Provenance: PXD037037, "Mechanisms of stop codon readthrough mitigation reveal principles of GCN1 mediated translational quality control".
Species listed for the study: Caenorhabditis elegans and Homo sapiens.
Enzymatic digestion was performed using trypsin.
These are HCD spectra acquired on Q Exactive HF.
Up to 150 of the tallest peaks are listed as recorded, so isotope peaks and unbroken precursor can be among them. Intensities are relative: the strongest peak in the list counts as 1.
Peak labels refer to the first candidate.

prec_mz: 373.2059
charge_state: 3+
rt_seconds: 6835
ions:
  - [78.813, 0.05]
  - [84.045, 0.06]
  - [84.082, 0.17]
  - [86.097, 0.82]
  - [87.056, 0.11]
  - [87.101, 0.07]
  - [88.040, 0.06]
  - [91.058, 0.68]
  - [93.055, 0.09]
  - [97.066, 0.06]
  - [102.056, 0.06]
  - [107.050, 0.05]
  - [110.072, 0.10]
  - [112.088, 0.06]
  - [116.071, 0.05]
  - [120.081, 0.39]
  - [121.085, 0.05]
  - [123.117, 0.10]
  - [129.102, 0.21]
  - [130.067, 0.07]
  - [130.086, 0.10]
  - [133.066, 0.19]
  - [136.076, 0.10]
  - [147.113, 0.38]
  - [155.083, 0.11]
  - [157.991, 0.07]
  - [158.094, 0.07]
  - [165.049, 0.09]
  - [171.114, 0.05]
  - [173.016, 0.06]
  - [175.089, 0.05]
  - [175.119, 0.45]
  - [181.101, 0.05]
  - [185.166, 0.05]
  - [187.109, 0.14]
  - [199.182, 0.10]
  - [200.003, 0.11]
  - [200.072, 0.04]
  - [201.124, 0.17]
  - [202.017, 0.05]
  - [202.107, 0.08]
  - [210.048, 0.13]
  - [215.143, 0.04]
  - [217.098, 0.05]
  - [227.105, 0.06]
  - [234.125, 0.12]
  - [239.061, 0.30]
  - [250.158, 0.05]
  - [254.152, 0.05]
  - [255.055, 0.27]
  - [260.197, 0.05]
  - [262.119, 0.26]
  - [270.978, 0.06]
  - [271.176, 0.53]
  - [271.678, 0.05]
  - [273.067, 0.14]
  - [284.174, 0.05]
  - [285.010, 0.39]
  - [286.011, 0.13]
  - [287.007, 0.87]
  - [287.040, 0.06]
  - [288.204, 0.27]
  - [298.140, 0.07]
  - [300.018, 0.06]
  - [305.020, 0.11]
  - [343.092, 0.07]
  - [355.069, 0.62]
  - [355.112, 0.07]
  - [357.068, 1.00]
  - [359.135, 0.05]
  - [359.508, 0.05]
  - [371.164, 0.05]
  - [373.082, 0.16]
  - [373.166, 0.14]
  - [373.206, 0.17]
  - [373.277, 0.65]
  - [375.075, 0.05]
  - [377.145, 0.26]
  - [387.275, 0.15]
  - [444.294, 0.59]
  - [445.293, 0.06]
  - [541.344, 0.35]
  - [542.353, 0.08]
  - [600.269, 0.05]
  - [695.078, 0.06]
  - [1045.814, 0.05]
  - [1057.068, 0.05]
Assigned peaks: immonium L/I = 86.097 | y4 = 444.294 | y5^2 = 271.176 | y1 = 175.119 | immonium F = 120.081 | y5 = 541.344 | y2 = 288.204 | b3 = 377.145 | b2 = 262.119 | precursor^3 = 373.206 | y3 = 387.275 | a2 = 234.125 | a1 = 87.056 | y5 M+1 = 542.353 | y1-NH3 = 158.094 | immonium L/I M+1 = 87.101 | immonium D = 88.040 | immonium R-NH3 = 112.088 | y4 M+1 = 445.293 | int PGV = 254.152 | y5^2 M+1 = 271.678 | immonium F M+1 = 121.085 | b3-H2O = 359.135
Best match: NFDLSPGVLR
Probability: 99%
Modified residues: none
Chemical formula: C50H80N14O15
Calculated monoisotopic mass: 1116.5928 Da
Error: +2.8 ppm
Explained intensity: 34%
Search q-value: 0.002
Species: Caenorhabditis elegans